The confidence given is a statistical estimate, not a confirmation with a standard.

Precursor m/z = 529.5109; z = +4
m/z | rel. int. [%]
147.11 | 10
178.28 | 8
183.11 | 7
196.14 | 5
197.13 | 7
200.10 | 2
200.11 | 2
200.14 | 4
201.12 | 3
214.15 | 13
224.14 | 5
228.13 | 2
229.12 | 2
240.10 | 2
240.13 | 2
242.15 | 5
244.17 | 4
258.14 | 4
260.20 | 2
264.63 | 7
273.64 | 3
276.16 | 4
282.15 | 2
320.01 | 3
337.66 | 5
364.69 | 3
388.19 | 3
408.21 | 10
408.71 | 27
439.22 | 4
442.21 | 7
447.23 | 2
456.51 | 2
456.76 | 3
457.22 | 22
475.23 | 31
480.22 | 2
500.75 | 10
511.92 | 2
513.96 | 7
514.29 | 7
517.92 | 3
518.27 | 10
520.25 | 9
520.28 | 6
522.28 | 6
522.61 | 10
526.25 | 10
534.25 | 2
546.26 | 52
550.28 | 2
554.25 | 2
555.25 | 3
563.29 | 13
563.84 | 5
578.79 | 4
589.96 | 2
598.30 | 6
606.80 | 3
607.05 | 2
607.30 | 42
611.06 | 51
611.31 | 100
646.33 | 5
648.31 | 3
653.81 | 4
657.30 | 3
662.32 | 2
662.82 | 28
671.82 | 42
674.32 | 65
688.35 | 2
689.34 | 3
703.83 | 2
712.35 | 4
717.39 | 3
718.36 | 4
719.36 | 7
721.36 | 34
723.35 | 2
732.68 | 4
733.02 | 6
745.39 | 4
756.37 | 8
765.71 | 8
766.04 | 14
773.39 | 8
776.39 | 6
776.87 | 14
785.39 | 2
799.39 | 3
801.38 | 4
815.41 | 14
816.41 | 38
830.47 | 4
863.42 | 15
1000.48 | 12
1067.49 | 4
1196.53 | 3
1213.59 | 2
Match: [Carbamyl]-RTSSAQVEGGVHSLHSYEK
Certainty: 80%
Measured neutral mass: 2114.014 Da
Matched peaks:
* 147.11 = y1
* 183.11 = internal SL-H2O
* 200.10 = internal AQ
* 200.11 = b1
* 200.14 = internal QV-CO
* 201.12 = internal SL
* 228.13 = internal QV
* 229.12 = internal VE
* 258.14 = y2-H2O
* 264.63 = b5-H2O^2
* 273.64 = b5^2
* 276.16 = y2
* 337.66 = b6^2
* 388.19 = b3
* 439.22 = y3
* 447.23 = a4
* 457.22 = b4-H2O
* 475.23 = b4
* 500.75 = y8^2
* 518.27 = a5
* 526.25 = y4
* 546.26 = b5
* 550.28 = y9^2
* 578.79 = y10^2
* 598.30 = y11-H2O^2
* 607.30 = y11^2
* 646.33 = a6
* 657.30 = b6-NH3
* 662.82 = y12-H2O^2
* 671.82 = y12^2
* 674.32 = b6
* 712.35 = y13-H2O^2
* 718.36 = b14-NH3^2
* 721.36 = y13^2
* 745.39 = a7
* 756.37 = b7-NH3
* 773.39 = b7
* 776.39 = y6
* 776.87 = y14-NH3^2
* 785.39 = y14^2
* 863.42 = y7
* 1000.48 = y8
* 1213.59 = y11

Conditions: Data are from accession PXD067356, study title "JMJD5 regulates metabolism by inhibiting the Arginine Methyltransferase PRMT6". The study's record names Homo sapiens and Mus musculus. Conditions of this sample: genotype: JMJD5 catalytically dead mutant. The proteins underwent trypsin digestion. Instrument = Orbitrap Fusion Lumos; fragmentation = HCD.